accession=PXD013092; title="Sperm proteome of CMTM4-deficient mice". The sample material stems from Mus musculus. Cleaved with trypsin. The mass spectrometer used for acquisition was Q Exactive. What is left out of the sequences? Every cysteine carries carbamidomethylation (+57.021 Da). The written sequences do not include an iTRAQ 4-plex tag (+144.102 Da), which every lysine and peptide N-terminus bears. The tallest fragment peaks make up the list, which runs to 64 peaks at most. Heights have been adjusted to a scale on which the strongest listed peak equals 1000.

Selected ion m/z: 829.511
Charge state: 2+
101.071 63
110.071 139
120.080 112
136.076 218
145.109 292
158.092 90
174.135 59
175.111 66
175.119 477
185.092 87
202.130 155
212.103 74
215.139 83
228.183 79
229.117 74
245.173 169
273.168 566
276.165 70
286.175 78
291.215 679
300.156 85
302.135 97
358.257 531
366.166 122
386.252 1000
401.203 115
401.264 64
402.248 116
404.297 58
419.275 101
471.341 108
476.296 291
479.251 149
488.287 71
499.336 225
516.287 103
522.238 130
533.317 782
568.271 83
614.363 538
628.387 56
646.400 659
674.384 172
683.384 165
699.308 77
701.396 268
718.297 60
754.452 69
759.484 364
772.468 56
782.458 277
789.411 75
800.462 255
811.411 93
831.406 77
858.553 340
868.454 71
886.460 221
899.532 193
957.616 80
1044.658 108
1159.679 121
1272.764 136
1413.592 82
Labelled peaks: imm(Q) = 101.071, cleaved tag = 145.109, a1 = 174.135, b1 = 202.130, internal-LD = 229.117, a2 = 245.173, b2 = 273.168, internal-SVV = 286.175, y1 = 291.215, internal-DSV = 302.135, a3 = 358.257, b3 = 386.252, internal-DSVV = 401.203, y2-18 = 401.264, y2-17 = 402.248, y2 = 419.275, a4 = 471.341, y3 = 476.296, b4 = 499.336, y4-17 = 516.287, y4 = 533.317, b5 = 614.363, y5 = 646.400, b6-18 = 683.384, b6 = 701.396, y6 = 759.484, a7 = 772.468, b7-18 = 782.458, b7 = 800.462, y7 = 858.553, b8 = 899.532, y8 = 957.616, y9 = 1044.658, y10 = 1159.679, y11 = 1272.764
Putative peptide: GALLDSVVILGGQK
Est. probability: 99%
Modified residues: only the fixed ones | Chemical formula: C69[13C]6H132N18[15N]2O21 | Theoretical neutral mass: 1657.0018 Da | Matched intensity: 74% | Bond coverage: 13 of 13 | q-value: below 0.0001 | From protein: Calicin (Ccin, Q8CDE2) | Position in protein: 275-288 | Protein's organism: Mus musculus | Residues the ladder does not order: none